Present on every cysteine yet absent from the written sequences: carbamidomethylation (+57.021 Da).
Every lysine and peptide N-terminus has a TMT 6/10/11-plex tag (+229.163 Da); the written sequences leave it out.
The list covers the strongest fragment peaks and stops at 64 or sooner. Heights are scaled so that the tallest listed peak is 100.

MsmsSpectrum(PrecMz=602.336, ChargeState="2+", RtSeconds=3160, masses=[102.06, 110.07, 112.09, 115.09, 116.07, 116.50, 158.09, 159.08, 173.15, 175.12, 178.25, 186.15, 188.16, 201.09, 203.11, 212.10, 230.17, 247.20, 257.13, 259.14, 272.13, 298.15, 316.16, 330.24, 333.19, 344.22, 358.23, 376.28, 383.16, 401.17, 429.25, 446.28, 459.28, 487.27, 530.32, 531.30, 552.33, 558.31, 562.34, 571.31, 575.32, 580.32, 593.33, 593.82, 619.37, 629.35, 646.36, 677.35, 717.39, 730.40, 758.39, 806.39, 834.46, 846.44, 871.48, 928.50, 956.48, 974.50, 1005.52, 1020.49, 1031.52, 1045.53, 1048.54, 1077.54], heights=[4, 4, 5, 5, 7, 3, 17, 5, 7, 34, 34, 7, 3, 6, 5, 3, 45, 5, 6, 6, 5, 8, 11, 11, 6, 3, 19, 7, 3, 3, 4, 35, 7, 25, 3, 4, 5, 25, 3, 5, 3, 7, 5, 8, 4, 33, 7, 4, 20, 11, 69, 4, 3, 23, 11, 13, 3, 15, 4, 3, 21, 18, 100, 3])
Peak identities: 102.06 (Imm-E); 112.09 (Imm-R-NH3); 158.09 (y1-NH3); 159.08 (internal-GT); 175.12 (y1); 201.09 (internal-EA); 230.17 (cleaved tag); 259.14 (y2-NH3); 272.13 (internal-EAA); 316.16 (y3-NH3); 330.24 (a1); 333.19 (y3); 358.23 (b1); 401.17 (internal-EAAE); 429.25 (y4-NH3); 446.28 (y4); 459.28 (a2); 487.27 (b2); 530.32 (a3); 558.31 (b3); 575.32 (y5); 593.33 (precursor-H2O^2); 593.82 (precursor-NH3^2); 629.35 (b4); 646.36 (y6); 717.39 (y7); 730.40 (a5); 758.39 (b5); 846.44 (y8); 871.48 (b6); 928.50 (b7)
Best candidate: QEAAEIGTR
Probability: 99%
Modifications: only the fixed ones; Formula: C47[13C]4H87N14[15N]O18; Theoretical neutral mass: 1202.6458 Da; Matched intensity: 60%; Bond coverage: 8 of 8; Species: Desulfitobacterium hafniense; Measured neutral mass: 1202.657 Da; Order not shown by the fragments: none

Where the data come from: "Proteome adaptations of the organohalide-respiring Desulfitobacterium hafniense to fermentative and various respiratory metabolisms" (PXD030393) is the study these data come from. The origin of the sample is Desulfitobacterium hafniense DCB-2. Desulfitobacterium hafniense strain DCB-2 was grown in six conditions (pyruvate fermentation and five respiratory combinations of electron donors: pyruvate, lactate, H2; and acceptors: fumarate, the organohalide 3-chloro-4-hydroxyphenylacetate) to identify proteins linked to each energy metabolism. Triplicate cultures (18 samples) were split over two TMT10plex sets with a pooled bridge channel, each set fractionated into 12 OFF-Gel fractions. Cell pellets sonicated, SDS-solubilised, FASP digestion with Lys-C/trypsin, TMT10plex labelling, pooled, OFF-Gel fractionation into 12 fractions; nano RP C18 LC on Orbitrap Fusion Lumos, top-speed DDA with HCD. Sample conditions: strain: DCB-2; material: cells; extract: OFF-Gel peptide fraction; fraction: 02. Protease used: trypsin. Tandem mass spectra were obtained on Orbitrap Fusion Lumos by means of HCD fragmentation.